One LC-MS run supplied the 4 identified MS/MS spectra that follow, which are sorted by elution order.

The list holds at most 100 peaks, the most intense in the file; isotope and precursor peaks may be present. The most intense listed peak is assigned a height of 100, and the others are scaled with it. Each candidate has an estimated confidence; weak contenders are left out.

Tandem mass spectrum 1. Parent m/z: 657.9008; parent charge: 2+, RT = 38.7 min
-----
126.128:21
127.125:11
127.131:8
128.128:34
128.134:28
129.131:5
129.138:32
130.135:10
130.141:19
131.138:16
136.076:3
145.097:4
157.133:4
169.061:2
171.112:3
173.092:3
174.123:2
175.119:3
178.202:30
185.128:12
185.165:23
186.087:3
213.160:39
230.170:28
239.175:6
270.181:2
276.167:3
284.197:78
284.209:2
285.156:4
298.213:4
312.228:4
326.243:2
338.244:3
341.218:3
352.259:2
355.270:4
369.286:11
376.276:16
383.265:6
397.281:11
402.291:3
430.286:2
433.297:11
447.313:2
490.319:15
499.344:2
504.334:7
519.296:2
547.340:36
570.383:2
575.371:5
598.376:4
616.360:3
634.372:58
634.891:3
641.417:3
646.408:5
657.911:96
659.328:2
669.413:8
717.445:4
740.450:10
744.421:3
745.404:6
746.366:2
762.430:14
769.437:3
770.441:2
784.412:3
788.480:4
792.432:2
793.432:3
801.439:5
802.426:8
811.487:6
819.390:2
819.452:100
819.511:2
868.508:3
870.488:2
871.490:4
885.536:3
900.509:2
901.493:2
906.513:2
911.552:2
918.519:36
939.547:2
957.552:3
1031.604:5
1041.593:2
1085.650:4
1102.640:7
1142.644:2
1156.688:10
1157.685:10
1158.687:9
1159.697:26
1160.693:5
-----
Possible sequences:
* IVALVGQSGGGK(tmt) 99%
Fragment ions:
mz,ion
126.13,reporter
127.13,reporter
127.13,reporter
128.13,reporter
128.13,reporter
129.13,reporter
129.14,reporter
130.14,reporter
130.14,reporter
131.14,reporter
157.13,internal AL-CO
171.11,internal VA
185.13,internal AL
185.17,a2
186.09,internal GQ
213.16,b2
230.17,intact tag
270.18,internal LVG
284.20,b3
285.16,internal VGQ
341.22,internal ALVG
369.29,a4
376.28,y1
383.27,internal VALV
397.28,b4
433.30,y2
490.32,y3
547.34,y4
616.36,y5-H2O
634.37,y5
744.42,y6-H2O
745.40,y6-NH3
762.43,y6
801.44,y7-H2O
802.43,y7-NH3
819.45,y7
900.51,y8-H2O
901.49,y8-NH3
918.52,y8
1031.60,y9
1102.64,y10

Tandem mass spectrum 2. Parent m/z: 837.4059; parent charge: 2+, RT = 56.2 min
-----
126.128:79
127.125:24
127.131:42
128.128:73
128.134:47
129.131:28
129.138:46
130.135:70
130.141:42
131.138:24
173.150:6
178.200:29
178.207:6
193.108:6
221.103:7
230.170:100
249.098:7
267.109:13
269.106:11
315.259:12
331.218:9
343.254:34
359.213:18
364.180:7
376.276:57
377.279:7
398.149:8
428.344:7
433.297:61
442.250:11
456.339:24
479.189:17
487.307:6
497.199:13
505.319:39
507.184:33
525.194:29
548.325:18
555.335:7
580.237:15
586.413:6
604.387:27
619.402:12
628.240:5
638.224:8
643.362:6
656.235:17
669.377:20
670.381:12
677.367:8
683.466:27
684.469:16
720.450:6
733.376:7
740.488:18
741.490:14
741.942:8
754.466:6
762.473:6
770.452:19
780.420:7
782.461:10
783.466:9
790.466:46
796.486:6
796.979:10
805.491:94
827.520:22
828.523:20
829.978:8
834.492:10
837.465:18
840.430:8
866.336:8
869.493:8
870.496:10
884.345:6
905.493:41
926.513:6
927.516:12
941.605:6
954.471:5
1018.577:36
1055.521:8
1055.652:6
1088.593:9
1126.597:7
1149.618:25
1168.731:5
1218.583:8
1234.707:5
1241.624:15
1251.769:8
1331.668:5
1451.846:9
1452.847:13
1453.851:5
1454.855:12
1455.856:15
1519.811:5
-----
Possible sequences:
* EEEHMIDWVEK(tmt) 99%
Fragment ions:
mz,ion
126.13,reporter
127.13,reporter
127.13,reporter
128.13,reporter
128.13,reporter
129.13,reporter
129.14,reporter
130.14,reporter
130.14,reporter
131.14,reporter
230.17,intact tag
376.28,y1
377.28,y1 iso1
398.15,internal EHM
487.31,y2-H2O
497.20,a4
505.32,y2
507.18,b4-H2O
525.19,b4
604.39,y3
628.24,a5
638.22,b5-H2O
656.24,b5
790.47,y4
866.34,b7-H2O
884.35,b7
905.49,y5
1018.58,y6
1149.62,y7

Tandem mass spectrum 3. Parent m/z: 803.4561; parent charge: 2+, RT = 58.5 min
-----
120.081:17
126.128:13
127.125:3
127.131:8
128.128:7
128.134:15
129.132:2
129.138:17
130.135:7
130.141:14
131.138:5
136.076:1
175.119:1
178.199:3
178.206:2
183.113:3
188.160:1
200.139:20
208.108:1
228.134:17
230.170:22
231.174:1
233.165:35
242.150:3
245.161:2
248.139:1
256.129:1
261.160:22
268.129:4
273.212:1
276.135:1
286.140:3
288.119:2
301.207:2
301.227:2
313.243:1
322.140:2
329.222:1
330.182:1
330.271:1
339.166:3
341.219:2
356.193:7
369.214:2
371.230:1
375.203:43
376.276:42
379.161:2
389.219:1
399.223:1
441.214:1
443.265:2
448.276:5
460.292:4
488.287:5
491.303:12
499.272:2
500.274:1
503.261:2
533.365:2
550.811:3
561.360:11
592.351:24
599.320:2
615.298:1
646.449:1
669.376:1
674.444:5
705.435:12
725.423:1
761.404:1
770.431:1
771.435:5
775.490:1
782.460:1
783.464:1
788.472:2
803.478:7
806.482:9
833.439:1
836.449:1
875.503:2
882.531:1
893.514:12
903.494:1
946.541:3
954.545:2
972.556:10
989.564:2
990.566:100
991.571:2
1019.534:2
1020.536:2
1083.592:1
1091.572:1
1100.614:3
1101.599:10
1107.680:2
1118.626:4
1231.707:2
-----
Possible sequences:
* FINLQPSTLTDK(tmt) 99%
Fragment ions:
mz,ion
120.08,immonium F
126.13,reporter
127.13,reporter
127.13,reporter
128.13,reporter
128.13,reporter
129.13,reporter
129.14,reporter
130.14,reporter
130.14,reporter
131.14,reporter
200.14,internal IN-CO
228.13,internal IN
230.17,intact tag
231.17,intact tag iso1
233.17,a2
242.15,internal LQ
261.16,b2
268.13,internal PST-H2O
286.14,internal PST
341.22,internal INL
356.19,internal NLQ
375.20,b3
376.28,y1
399.22,internal PSTL
460.29,a4
488.29,b4
491.30,y2
500.27,internal PSTLT
550.81,y8-H2O^2
592.35,y3
599.32,b5-NH3
615.30,internal PSTLTD
705.44,y4
788.47,y5-H2O
806.48,y5
875.50,y6-H2O
893.51,y6
972.56,y7-H2O
990.57,y7
991.57,y7 iso1
1100.61,y8-H2O
1101.60,y8-NH3
1118.63,y8
1231.71,y9

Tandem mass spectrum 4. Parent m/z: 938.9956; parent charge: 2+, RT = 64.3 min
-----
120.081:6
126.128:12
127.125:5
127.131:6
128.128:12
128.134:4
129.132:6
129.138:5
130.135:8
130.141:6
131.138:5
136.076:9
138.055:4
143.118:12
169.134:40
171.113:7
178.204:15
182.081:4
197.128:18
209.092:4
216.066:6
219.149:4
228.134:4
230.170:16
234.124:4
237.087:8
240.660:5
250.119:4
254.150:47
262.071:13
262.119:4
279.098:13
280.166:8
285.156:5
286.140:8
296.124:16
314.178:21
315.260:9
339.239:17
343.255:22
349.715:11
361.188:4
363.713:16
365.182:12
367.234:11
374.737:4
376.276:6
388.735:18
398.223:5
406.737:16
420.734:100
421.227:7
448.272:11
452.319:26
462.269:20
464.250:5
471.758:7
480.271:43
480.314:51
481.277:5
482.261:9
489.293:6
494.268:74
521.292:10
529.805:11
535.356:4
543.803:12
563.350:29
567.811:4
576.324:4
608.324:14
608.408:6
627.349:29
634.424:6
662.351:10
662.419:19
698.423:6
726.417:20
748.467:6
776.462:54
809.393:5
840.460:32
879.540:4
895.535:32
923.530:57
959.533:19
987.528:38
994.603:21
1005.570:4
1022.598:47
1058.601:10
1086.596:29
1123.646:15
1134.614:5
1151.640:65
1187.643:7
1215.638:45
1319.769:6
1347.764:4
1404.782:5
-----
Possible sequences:
* (tmt)-LHM(ox)VNFVEPVGLNY 99%
Fragment ions:
mz,ion
120.08,immonium F
126.13,reporter
127.13,reporter
127.13,reporter
128.13,reporter
128.13,reporter
129.13,reporter
129.14,reporter
130.14,reporter
130.14,reporter
131.14,reporter
136.08,immonium Y
182.08,y1
230.17,intact tag
254.15,internal PVG
279.10,y2-NH3
285.16,internal GLN
296.12,y2
315.26,a1
343.26,b1
361.19,internal VNF
367.23,internal PVGL
452.32,a2
480.31,b2
481.28,internal PVGLN
543.80,b7^2
563.35,b3-CH4SO
608.32,b8^2
627.35,b3
662.35,y6
662.42,b4-CH4SO
698.42,a4
726.42,b4
776.46,b5-CH4SO
840.46,b5
923.53,b6-CH4SO
959.53,a6
987.53,b6
1022.60,b7-CH4SO
1058.60,a7
1086.60,b7
1151.64,b8-CH4SO
1187.64,a8
1215.64,b8
1347.76,b10-CH4SO
1404.78,b11-CH4SO

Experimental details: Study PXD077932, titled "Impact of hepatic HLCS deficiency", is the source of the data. Biological source: Mus musculus. Conditions of this sample: run type: fraction series; material: liver; genotype: Hlcs floxed; time: 24 h fasted; tmt mix: eGFP-injected control and iCre-injected Hlcs liver knockout; fraction: 7. Digest: trypsin. Recorded with HCD fragmentation (instrument: Orbitrap Fusion Lumos).